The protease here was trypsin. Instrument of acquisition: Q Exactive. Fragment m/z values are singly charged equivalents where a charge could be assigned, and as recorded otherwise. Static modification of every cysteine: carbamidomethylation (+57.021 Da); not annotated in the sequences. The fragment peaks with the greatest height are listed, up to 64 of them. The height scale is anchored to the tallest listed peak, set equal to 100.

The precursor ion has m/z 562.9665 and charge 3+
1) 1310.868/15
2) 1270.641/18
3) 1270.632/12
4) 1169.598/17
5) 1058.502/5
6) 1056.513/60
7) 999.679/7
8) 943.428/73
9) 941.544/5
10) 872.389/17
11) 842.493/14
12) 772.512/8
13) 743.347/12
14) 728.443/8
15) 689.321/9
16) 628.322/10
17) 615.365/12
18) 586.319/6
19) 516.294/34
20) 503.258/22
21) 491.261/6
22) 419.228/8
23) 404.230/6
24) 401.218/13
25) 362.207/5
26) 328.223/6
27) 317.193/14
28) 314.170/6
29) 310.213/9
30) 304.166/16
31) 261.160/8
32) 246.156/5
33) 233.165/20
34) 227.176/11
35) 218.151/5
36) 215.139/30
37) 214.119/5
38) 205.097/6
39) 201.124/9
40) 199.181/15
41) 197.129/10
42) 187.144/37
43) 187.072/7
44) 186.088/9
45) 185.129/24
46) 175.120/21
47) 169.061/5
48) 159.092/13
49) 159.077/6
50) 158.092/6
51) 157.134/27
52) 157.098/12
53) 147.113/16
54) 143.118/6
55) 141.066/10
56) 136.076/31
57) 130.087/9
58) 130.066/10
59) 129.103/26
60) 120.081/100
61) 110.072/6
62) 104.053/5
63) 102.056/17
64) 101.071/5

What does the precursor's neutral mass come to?
Using (m/z − 1.00728) × 3, the mass is 1685.878 Da.

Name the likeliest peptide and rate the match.
VGFITLIAEDHSWAK
Chance of being right: 99%

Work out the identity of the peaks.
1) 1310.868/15 [unassigned]
2) 1270.641/18 [y11]
3) 1270.632/12 [unassigned]
4) 1169.598/17 [y10]
5) 1058.502/5 [unassigned]
6) 1056.513/60 [y9]
7) 999.679/7 [unassigned]
8) 943.428/73 [y8]
9) 941.544/5 [unassigned]
10) 872.389/17 [y7]
11) 842.493/14 [unassigned]
12) 772.512/8 [unassigned]
13) 743.347/12 [y6]
14) 728.443/8 [unassigned]
15) 689.321/9 [unassigned]
16) 628.322/10 [y5]
17) 615.365/12 [unassigned]
18) 586.319/6 [unassigned]
19) 516.294/34 [unassigned]
20) 503.258/22 [unassigned]
21) 491.261/6 [y4]
22) 419.228/8 [internal GFIT]
23) 404.230/6 [y3]
24) 401.218/13 [unassigned]
25) 362.207/5 [internal FIT]
26) 328.223/6 [internal ITL]
27) 317.193/14 [unassigned]
28) 314.170/6 [internal IAE]
29) 310.213/9 [internal ITL-H2O]
30) 304.166/16 [b3]
31) 261.160/8 [internal FI]
32) 246.156/5 [unassigned]
33) 233.165/20 [internal FI-CO]
34) 227.176/11 [internal LI]
35) 218.151/5 [y2]
36) 215.139/30 [internal IT]
37) 214.119/5 [unassigned]
38) 205.097/6 [internal GF]
39) 201.124/9 [y2-NH3]
40) 199.181/15 [internal LI-CO]
41) 197.129/10 [internal IT-H2O]
42) 187.144/37 [internal IT-CO]
43) 187.072/7 [unassigned]
44) 186.088/9 [unassigned]
45) 185.129/24 [internal IA]
46) 175.120/21 [unassigned]
47) 169.061/5 [unassigned]
48) 159.092/13 [Imm-W]
49) 159.077/6 [unassigned]
50) 158.092/6 [unassigned]
51) 157.134/27 [internal IA-CO]
52) 157.098/12 [b2]
53) 147.113/16 [y1]
54) 143.118/6 [unassigned]
55) 141.066/10 [unassigned]
56) 136.076/31 [unassigned]
57) 130.087/9 [y1-NH3]
58) 130.066/10 [unassigned]
59) 129.103/26 [a2]
60) 120.081/100 [Imm-F]
61) 110.072/6 [Imm-H]
62) 104.053/5 [unassigned]
63) 102.056/17 [Imm-E]
64) 101.071/5 [unassigned]

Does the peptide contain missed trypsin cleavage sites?
Zero.

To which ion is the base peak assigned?
The identity of the m/z 120.081 peak is Imm-F: the immonium ion of phenylalanine.

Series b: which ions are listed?
b2 and b3.